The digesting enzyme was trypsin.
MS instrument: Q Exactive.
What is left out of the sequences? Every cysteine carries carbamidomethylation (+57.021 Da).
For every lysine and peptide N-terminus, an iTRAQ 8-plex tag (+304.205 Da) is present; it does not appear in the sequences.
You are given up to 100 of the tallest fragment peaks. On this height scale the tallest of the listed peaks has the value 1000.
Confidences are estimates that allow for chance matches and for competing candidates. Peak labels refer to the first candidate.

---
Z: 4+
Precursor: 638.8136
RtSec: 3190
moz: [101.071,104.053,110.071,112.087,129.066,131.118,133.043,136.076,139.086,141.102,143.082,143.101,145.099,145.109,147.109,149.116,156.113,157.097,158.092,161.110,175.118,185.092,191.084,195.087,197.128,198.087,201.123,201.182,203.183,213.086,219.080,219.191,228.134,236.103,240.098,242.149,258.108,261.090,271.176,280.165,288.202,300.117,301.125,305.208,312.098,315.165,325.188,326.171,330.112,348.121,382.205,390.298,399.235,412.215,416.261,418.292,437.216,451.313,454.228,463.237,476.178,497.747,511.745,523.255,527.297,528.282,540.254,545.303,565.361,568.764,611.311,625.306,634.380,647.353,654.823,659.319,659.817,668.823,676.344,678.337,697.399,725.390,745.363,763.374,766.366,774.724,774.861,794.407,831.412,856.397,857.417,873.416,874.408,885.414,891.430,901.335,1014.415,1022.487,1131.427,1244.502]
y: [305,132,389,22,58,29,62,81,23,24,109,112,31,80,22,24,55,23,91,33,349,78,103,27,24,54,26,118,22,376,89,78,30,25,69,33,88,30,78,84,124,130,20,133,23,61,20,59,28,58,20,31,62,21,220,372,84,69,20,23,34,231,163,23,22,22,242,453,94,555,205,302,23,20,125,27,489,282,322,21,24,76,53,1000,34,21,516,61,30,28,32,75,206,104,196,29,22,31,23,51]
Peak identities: 101.071 imm. Q; 104.053 imm. M; 110.071 imm. H; 112.087 imm. R-NH3; 133.043 imm. C(cam); 157.097 int. SP-CO; 158.092 y1-NH3; 175.118 y1; 185.092 int. SP; 191.084 int. SM-CO; 195.087 int. HG; 201.123 int. LS; 213.086 int. PD; 219.080 int. SM; 228.134 int. GGL; 240.098 int. EQ-H2O; 242.149 int. LQ; 258.108 int. EQ; 261.090 int. ME; 271.176 y2-NH3; 288.202 y2; 300.117 int. SPD; 315.165 int. GGLS; 326.171 int. PDL; 330.112 int. SME-H2O; 348.121 int. SME; 390.298 a1; 399.235 y3-NH3; 416.261 y3; 418.292 b1; 437.216 y7-H2O++; 454.228 int. PDLQ; 476.178 int. QSME; 511.745 b5++; 527.297 y4-H2O; 528.282 y4-NH3; 540.254 b6++; 545.303 y4; 565.361 b2; 568.764 b7++; 625.306 b8++; 659.319 y5-NH3; 659.817 b9-H2O++; 668.823 b9++; 676.344 y5; 697.399 a3; 725.390 b3; 745.363 y6-H2O; 763.374 y6; 774.861 b11++; 831.412 b12++; 873.416 y7-H2O; 874.408 y7-NH3; 885.414 b4; 891.430 y7; 1022.487 b5
Proposed sequence: IFCCHGGLSPDLQSMEQIR
Probability correct: 0.99
Modifications: only the fixed ones
Theoretical neutral mass: 2551.2288 Da
Explained intensity: 79%
Bond coverage: 17 of 18